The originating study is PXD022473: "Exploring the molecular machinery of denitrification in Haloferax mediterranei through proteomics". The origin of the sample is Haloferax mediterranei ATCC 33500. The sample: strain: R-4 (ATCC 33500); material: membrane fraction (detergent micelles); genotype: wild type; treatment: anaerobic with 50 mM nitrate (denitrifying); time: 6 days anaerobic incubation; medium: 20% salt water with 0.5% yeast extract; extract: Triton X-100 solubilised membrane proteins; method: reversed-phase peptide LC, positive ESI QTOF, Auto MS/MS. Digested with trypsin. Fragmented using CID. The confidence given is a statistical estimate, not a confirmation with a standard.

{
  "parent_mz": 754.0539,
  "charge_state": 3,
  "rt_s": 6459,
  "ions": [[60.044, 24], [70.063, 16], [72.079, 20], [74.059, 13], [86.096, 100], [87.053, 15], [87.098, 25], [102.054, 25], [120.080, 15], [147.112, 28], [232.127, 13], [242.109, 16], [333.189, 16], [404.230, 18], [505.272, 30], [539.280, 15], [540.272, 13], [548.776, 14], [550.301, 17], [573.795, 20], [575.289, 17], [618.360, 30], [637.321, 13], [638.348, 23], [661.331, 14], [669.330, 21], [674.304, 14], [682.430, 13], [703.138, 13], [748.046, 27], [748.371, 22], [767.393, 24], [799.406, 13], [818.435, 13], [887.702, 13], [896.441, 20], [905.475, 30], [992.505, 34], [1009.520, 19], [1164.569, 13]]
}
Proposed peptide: VPNDLVEEISATSSEAITAWK
Certainty: 0.99
Close rivals: none
Modifications: none | Chemical formula: C99H158N24O36 | Theoretical neutral mass: 2259.1271 Da | Explained intensity: 69% | Backbone bonds with an ion: 14 of 20 | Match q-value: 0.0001 | Source protein: Metal-dependent carboxypeptidase (HFX_0384, I3R1L0) | Protein positions: 101-121 | Taxon: Haloferax mediterranei | Precursor neutral mass: 2259.140 Da | Residues whose order the peaks leave open: V1-L5, A11-T12, E15-A16
Annotated peaks: imm S 60.044; imm P 70.063; imm V 72.079; y1(2+) 74.059; imm L/I 86.096; imm E 102.054; y1 147.112; y2 333.189; y3 404.230; y4 505.272; b5 539.280; y11-18(2+) 573.795; y5 618.360; b6 638.348; p-18(3+) 748.046; p-17(3+) 748.371; b7 767.393; y7 818.435; b8 896.441; y8 905.475; y9 992.505; b9 1009.520; y11 1164.569